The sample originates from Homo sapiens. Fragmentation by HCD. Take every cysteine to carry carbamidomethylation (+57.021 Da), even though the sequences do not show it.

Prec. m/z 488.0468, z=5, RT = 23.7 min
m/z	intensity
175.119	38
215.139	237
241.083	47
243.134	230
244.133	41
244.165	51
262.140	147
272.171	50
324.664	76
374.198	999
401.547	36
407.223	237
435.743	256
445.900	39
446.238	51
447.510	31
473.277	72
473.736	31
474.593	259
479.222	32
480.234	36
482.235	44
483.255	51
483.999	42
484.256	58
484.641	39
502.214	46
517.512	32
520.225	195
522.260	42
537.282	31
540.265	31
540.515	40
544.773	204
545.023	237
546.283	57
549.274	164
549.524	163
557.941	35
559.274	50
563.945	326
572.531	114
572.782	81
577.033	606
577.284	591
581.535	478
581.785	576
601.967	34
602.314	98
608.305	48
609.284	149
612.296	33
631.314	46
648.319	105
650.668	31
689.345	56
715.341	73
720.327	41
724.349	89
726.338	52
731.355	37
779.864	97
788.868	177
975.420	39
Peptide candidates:
  IEEDKKETEDKKTDVKEEDK 0.99
Mods: none | Chemical formula: C101H170N26O43 | Monoisotopic mass: 2435.1915 Da | Precursor error: +2.5 ppm | Intensity explained: 35% | Cleavages seen: 10 of 19 | Source protein: Histone deacetylase 2 (HDAC2, Q92769) | Stretches of unproven order: I1-E2, E3-D4, K5-E7, T8-D10, T13-D14, D19-K20
Matched peaks:
a(2)	215.139
b(2)	243.134
y(2)	262.140
y(5)++	324.664
y(6)++	374.198
y(10)+++	407.223
y(8)++	482.235
precursor-NH3^5	484.641
y(4)-H2O	502.214
y(4)	520.225
y(13)+++	522.260
y(9)-H2O++	537.282
y(9)++	546.283
b(14)+++	563.945
b(10)++	609.284
y(5)	648.319
y(16)+++	650.668